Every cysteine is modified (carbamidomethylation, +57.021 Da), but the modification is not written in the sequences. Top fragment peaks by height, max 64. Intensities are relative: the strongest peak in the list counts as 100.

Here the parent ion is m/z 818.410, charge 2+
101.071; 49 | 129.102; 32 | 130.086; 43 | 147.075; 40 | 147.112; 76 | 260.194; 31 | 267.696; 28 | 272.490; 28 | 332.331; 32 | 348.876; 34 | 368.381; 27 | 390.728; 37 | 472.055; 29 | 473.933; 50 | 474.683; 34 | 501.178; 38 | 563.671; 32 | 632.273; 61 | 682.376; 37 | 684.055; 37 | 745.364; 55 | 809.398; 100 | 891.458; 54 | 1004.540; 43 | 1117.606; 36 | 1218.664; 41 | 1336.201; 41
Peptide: ECQTLIEHHDLIK
Probability: 90%
Modified residues: only the fixed ones
Theoretical neutral mass: 1634.8086 Da
Matched intensity: 58%
Neutral mass: 1634.805 Da
Annotation: Imm-Q (101.071), y1-H2O (129.102), y1-NH3 (130.086), y1 (147.112), y2 (260.194), b4-H2O (501.178), b5 (632.273), b6 (745.364), p-H2O++ (809.398), y7 (891.458), y8 (1004.540), y9 (1117.606), y10 (1218.664)

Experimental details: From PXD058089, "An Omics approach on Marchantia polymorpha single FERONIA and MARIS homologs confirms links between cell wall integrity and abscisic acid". Taxonomy: Marchantia polymorpha. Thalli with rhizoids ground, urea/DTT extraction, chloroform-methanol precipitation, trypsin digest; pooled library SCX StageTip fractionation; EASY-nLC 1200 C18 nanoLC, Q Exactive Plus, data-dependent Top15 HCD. The sample: run type: fraction series; material: thallus with rhizoids; pooled conditions: Tak-1, Tak-2, Mpfer-1, Mpmri-1; extract: strong cation exchange fractionation; fraction: SCX fraction 8. The protease here was trypsin. Recorded with HCD fragmentation (instrument: Q Exactive Plus).